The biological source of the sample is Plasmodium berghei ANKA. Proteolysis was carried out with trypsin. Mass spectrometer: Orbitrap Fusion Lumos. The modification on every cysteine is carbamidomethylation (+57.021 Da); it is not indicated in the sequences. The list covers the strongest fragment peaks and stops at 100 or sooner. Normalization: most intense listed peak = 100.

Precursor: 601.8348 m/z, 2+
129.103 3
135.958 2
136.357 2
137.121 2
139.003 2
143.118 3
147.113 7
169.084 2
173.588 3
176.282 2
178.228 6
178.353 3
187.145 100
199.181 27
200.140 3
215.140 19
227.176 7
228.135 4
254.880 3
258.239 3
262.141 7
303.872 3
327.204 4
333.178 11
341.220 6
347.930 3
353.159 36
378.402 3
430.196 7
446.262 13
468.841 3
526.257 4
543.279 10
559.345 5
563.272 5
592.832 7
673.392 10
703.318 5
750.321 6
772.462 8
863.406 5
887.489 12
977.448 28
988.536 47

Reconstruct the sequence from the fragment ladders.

Precursor: m/z 601.8348; charge: 2+; neutral mass: 1201.655 Da.

y ions, from the C-terminus, starting at water plus a proton (19.018):
y1 147.113: +128.095 = K
y2 262.141: +115.028 = D
y3 333.178: +71.037 = A
y4 446.262: +113.084 = L/I
y5 559.345: +113.083 = L/I
y6 673.392: +114.047 = N
y7 772.462: +99.070 = V
y8 887.489: +115.027 = D
y9 988.536: +101.047 = T
What remains between the final y ion and the whole peptide (MH+)? 214.13 = maybe L/I + T; order not shown

Sequence with mass gaps: [gap 214.13]TDVNLLADK. Read L as L or I.

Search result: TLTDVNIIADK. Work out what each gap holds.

TL accounts for the 214.13 gap (calc. 214.132).
The peptide's calculated mass is 1201.655 Da.

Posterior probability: 99%
Fragment matches: 187.145 is a2 | 988.536 is y9 | 199.181 is int. II-CO | 215.140 is b2 | 446.262 is y4 | 887.489 is y8 | 333.178 is y3 | 673.392 is y6 | 772.462 is y7 | 227.176 is int. II | 147.113 is y1 | 592.832 is precursor-H2O(2+) | 430.196 is int. TDVN | 262.141 is y2 | 341.220 is int. NII | 559.345 is y5 | 228.135 is int. NI | 327.204 is int. VNI | 129.103 is y1-H2O | 200.140 is int. NI-CO